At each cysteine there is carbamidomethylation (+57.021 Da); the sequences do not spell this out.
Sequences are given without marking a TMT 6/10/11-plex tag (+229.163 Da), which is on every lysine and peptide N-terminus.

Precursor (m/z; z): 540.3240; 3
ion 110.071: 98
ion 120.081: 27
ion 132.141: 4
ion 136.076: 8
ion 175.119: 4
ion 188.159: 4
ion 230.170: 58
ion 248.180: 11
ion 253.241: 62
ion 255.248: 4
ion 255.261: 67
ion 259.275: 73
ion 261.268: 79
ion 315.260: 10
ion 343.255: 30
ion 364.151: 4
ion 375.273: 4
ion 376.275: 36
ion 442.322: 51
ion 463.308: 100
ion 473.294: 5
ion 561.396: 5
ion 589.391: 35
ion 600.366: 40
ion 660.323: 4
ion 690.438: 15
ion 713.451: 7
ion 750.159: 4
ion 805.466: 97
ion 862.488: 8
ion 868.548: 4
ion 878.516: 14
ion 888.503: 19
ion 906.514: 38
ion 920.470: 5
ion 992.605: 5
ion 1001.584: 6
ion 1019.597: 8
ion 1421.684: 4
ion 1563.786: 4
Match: LVFTDTLHSK
Posterior probability: 0.99
Modifications: only the fixed ones | Molecular formula: C69[13C]8H125N15[15N]2O20 | Monoisotopic mass: 1617.9496 Da | Precursor mass error: +0.4 ppm | Bond coverage: 9 of 9 | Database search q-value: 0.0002 | From protein: Nitric oxide synthase 1 (MGAL_10B001280, A0A8B6G6T2) | Location: 328-337 | Measured neutral mass: 1617.950 Da | Stretches of unproven order: none
Assignments:
ion 110.071: 98 (imm(H))
ion 120.081: 27 (imm(F))
ion 132.141: 4 (?)
ion 136.076: 8 (?)
ion 175.119: 4 (?)
ion 188.159: 4 (?)
ion 230.170: 58 (tag ion)
ion 248.180: 11 (?)
ion 253.241: 62 (?)
ion 255.248: 4 (?)
ion 255.261: 67 (?)
ion 259.275: 73 (?)
ion 261.268: 79 (?)
ion 315.260: 10 (a1)
ion 343.255: 30 (b1)
ion 364.151: 4 (internal-FTD)
ion 375.273: 4 (?)
ion 376.275: 36 (y1)
ion 442.322: 51 (b2)
ion 463.308: 100 (y2)
ion 473.294: 5 (?)
ion 561.396: 5 (a3)
ion 589.391: 35 (b3)
ion 600.366: 40 (y3)
ion 660.323: 4 (?)
ion 690.438: 15 (b4)
ion 713.451: 7 (y4)
ion 750.159: 4 (?)
ion 805.466: 97 (b5)
ion 862.488: 8 (?)
ion 868.548: 4 (?)
ion 878.516: 14 (a6)
ion 888.503: 19 (b6-H2O)
ion 906.514: 38 (b6)
ion 920.470: 5 (?)
ion 992.605: 5 (?)
ion 1001.584: 6 (b7-H2O)
ion 1019.597: 8 (b7)
ion 1421.684: 4 (?)
ion 1563.786: 4 (?)

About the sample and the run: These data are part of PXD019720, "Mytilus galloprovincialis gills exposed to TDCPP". The origin of the sample is Mytilus galloprovincialis. The sample: run type: fraction series; material: gills; mixed conditions: control, solvent control (acetone) and TDCPP 10 µg/L at 7 and 28 days; extract: high pH reversed-phase peptide fraction; fraction: fraction 7. Protein cleavage by trypsin. These spectra were measured on LTQ Orbitrap Elite.